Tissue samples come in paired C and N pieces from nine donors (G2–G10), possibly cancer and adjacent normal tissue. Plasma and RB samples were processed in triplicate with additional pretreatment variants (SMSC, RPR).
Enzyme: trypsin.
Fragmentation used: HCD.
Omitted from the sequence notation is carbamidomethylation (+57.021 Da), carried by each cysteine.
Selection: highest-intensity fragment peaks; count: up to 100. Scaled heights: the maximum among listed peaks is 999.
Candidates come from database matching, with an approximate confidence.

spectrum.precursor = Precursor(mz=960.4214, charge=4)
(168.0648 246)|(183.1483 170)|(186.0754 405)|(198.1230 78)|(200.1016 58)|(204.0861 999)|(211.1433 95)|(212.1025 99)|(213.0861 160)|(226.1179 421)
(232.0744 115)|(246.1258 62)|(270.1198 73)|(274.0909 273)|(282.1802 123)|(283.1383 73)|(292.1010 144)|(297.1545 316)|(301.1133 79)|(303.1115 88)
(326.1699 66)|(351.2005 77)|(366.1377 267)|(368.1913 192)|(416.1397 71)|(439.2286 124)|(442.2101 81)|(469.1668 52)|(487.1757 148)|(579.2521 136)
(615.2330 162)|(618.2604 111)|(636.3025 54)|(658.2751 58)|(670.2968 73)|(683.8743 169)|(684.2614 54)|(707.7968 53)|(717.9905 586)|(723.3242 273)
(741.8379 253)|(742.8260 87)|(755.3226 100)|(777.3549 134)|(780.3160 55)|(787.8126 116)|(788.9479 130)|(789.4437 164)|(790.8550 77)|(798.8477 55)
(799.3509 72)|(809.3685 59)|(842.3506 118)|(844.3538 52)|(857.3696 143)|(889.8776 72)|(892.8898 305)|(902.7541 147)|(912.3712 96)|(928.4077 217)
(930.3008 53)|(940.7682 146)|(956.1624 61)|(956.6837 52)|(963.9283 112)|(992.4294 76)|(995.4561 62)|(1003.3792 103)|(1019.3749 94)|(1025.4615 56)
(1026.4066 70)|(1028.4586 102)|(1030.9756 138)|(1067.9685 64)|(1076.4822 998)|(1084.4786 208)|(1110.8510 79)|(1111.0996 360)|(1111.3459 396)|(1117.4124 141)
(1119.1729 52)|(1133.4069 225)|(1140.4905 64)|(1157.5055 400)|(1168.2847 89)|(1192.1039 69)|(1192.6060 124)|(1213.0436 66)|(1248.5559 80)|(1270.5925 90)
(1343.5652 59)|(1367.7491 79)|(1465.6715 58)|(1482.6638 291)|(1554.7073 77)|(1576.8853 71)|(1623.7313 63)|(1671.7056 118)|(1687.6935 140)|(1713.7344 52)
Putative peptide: no confident match